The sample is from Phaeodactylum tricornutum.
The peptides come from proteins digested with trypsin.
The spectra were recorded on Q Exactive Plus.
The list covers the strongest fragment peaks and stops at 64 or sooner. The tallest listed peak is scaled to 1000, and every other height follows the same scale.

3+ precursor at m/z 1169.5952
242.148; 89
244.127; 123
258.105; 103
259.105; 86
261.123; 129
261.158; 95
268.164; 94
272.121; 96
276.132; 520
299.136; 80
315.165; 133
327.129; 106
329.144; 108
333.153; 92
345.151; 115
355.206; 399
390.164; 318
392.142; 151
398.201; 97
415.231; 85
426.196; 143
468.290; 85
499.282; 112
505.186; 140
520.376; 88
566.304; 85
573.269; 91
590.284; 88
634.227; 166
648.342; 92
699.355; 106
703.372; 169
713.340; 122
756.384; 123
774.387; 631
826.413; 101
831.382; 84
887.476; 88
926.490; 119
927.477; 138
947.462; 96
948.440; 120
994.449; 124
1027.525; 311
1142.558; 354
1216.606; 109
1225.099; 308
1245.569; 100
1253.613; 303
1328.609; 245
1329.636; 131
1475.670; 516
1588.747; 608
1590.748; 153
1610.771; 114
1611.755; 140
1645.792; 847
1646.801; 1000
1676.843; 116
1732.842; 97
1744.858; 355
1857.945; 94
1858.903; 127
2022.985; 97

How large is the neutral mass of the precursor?
3505.764 Da, found by subtracting 1.00728 from the m/z and multiplying the difference by 3.

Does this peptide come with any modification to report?
Yes, it is modified: carbamidomethylation on E22 and carbamidomethylation on C27.

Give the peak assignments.
355.206,y_3 +HAK
468.290,y_4 +I
699.355,y_6 +C(+57.02)A
926.490,y_8 +NL
1027.525,y_9 +T
1142.558,y_10 +D
1328.609,y_11 +E(+57.02)
1475.670,y_12 +F
1588.747,y_13 +L
1645.792,y_14 +G
1744.858,y_15 +V
1857.945,y_16 +L
276.132,b_2 +FQ
333.153,b_3 +G
590.284,b_6 +SAV
703.372,b_7 +L
259.105,b_2-NH3
573.269,b_6-NH3
242.148,int(LQ)
258.105,int(QE)
261.158,int(LF)
272.121,int(EAA)
315.165,int(GSAV)
329.144,int(QEA)
1646.801,y_14 iso1

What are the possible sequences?
1. FQGSAVLALQEAAEAYLVGLFE(+57.02)DTNLC(+57.02)AIHAK, 0.85

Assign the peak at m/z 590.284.
The peak at m/z 590.284 is the ion b_6, which here means the first 6 residues (FQGSAV), charge 1+.

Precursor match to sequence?
Since the calculated m/z is 1169.5923, the error works out to +2.5 ppm.